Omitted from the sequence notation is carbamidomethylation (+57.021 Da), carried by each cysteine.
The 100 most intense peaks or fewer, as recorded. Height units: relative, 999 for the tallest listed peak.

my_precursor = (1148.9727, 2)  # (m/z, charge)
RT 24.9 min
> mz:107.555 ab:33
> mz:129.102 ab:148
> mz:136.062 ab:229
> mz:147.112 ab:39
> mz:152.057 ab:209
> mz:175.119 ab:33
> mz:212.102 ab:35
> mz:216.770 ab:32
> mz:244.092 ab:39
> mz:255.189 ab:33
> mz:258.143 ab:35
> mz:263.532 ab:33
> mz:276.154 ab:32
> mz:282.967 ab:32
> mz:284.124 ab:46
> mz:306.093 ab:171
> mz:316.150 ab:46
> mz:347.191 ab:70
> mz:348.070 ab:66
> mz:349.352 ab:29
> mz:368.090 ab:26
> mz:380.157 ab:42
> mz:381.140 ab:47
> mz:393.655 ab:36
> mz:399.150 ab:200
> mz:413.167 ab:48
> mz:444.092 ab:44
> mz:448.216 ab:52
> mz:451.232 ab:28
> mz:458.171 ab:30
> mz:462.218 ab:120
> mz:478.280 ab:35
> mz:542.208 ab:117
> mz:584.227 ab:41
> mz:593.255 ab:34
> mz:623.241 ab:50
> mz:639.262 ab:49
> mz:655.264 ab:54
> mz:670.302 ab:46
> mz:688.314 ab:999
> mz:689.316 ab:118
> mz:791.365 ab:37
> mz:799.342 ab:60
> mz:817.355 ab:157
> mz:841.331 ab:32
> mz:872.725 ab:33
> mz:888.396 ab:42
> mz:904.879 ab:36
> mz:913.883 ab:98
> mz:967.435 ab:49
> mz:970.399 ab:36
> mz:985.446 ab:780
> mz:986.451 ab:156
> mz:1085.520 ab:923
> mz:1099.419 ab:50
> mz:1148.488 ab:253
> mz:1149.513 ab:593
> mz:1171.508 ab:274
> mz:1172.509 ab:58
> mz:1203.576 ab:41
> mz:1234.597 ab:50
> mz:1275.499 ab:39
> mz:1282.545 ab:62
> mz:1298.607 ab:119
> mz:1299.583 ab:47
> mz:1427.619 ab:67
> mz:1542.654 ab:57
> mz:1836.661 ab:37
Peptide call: N(+0.98)NQGGPGEDGAQGEPAEPEDAEK
Est. probability: 55%
Competing matches: NN(+0.98)QGGPGEDGAQGEPAEPEDAEK (30%); NNQ(+0.98)GGPGEDGAQGEPAEPEDAEK (10%)
Localization is not certain.
Observed mass: 2295.931 Da
Interpreted peaks for the first candidate: {"129.102": "y1-18", "147.112": "y1", "212.102": "internal-GGP", "244.092": "internal-DGA", "258.143": "y2-18", "276.154": "y2", "284.124": "internal-PGE", "347.191": "y3", "399.150": "internal-PGED", "413.167": "internal-PEDA", "462.218": "y4", "542.208": "internal-PEDAE", "639.262": "internal-PAEPED", "670.302": "y6-18", "688.314": "y6", "689.316": "y6 iso1", "799.342": "y7-18", "817.355": "y7", "888.396": "y8", "904.879": "y18-17^2+", "967.435": "y9-18", "970.399": "y20^2+", "985.446": "y9", "986.451": "y9 iso1", "1171.508": "y11", "1172.509": "y11 iso1", "1282.545": "y12-17", "1427.619": "y14", "1542.654": "y15"}

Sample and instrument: Sample from Homo sapiens. Conditions of this sample: material: T lymphocyte nuclei; extract: TiO2 phosphopeptide enrichment; silac mix: resting vs IL-2 stimulated 5 min. Precursors were fragmented using HCD.